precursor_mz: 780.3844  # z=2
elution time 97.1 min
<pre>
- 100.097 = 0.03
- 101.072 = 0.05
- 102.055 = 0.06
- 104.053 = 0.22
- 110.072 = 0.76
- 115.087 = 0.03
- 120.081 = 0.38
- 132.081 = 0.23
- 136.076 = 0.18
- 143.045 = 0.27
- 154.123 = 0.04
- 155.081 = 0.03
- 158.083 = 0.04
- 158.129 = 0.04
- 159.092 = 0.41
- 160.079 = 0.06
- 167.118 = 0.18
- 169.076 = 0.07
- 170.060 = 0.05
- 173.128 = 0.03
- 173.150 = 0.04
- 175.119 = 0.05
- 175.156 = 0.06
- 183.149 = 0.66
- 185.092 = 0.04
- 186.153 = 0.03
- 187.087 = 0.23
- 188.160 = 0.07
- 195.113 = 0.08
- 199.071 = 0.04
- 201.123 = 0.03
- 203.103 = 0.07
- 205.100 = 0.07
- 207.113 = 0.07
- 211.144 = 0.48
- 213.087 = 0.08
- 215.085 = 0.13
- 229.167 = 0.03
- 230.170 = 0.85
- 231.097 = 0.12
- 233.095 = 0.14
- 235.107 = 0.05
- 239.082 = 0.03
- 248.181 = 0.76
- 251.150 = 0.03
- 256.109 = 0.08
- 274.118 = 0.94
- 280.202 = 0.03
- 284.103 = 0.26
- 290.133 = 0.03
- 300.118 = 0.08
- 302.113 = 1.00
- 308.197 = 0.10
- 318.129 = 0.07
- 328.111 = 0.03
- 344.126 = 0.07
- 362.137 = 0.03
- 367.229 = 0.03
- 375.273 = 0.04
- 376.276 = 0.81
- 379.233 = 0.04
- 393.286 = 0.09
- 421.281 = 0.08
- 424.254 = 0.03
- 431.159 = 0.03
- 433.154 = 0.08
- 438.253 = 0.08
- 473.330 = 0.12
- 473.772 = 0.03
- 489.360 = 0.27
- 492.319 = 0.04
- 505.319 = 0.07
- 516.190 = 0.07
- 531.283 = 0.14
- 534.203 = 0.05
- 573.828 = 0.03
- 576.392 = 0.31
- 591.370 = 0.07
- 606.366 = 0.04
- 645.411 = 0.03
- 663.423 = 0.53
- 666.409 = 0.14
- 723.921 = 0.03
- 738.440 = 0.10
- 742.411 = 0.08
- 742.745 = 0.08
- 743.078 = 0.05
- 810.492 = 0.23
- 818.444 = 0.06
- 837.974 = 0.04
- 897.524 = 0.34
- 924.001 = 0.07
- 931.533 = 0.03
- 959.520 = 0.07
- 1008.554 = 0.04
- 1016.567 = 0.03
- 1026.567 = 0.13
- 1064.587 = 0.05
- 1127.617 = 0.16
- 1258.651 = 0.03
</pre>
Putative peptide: DWMTESFSSLK[TMT6plex]
Estimated confidence: 0.98
Monoisotopic mass: 1558.7540 Da | Intensity explained: 54% | Source protein: Apolipoprotein C-III (APOC3, P19035) | Measured neutral mass: 1558.754 Da | Order taken from the database: D1-W2
Identified fragments: y1 376.276; y2 489.360; y3 576.392; y4 663.423; y5 810.492; y6 897.524; y7 1026.567; y8 1127.617; y9 1258.651; b2 302.113; b3 433.154; b4 534.203; y4-H2O 645.411; y7-H2O 1008.554; b2-H2O 284.103; b4-H2O 516.190; a2 274.118; SL-CO internal 173.128; SL internal 201.123; TE-CO internal 203.103; MT-CO internal 205.100; SF-CO internal 207.113; TE-H2O internal 213.087; MT-H2O internal 215.085; TE internal 231.097; MT internal 233.095; SF internal 235.107; WM-CO internal 290.133; WM internal 318.129; MTE-H2O internal 344.126; MTE internal 362.137; immonium E 102.055; immonium M 104.053; immonium F 120.081; immonium W 159.092; intact tag 230.170

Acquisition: Sample: Bos taurus. Experimental condition: material: serum. Enzyme used for proteolysis: trypsin. Mass spectrometer: Q Exactive.